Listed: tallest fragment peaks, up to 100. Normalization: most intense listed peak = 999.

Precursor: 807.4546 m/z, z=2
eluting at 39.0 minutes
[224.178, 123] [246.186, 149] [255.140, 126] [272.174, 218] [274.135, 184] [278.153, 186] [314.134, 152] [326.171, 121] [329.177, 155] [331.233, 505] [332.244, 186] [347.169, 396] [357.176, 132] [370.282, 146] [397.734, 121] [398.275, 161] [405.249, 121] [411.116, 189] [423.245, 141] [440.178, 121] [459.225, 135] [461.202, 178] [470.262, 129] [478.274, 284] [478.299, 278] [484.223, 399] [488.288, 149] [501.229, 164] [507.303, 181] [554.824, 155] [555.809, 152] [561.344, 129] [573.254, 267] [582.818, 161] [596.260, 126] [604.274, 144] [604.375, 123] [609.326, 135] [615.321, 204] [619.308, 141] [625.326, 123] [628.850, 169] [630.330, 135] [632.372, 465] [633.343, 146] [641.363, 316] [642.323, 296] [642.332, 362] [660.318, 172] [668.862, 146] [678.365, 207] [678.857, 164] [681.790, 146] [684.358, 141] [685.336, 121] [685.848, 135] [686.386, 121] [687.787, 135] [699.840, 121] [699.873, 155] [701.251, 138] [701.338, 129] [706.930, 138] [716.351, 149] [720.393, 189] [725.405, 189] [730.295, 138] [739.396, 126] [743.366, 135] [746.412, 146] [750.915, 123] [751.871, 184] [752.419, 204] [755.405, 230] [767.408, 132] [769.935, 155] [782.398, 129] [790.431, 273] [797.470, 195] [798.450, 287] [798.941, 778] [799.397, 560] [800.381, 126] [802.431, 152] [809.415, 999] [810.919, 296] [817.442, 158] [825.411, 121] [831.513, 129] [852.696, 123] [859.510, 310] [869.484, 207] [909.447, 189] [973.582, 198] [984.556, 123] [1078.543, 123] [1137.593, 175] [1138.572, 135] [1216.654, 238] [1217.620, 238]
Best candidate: KVGLYANLNYFALK [99%]
Modified residues: none
Calculated mass: 1612.8977 Da
Matched intensity: 26%
Bonds covered: 8 of 13
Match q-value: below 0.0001
Neutral mass: 1612.895 Da
Stretches of unproven order: K1-L4, A12-K14
Fragment assignments: y3 (331.233); a4 (370.282); b4 (398.275); b9-H2O++ (478.274); y4 (478.299); b5 (561.344); a6 (604.375); b6 (632.372); b11-H2O++ (633.343); y5 (641.363); b11++ (642.332); b12-H2O++ (668.862); b13-H2O++ (725.405); b7 (746.412); y6 (755.405); prec-H2O++ (798.450); prec-NH3++ (798.941); b8 (859.510); y10 (1216.654)

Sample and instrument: The sample was obtained from Flavobacterium sp. F52. The sample: strain: DSM2064 (UW101); material: whole cells; medium: minimal A medium with xyloglucan. The proteins had been digested by trypsin. Data acquired on Orbitrap Fusion.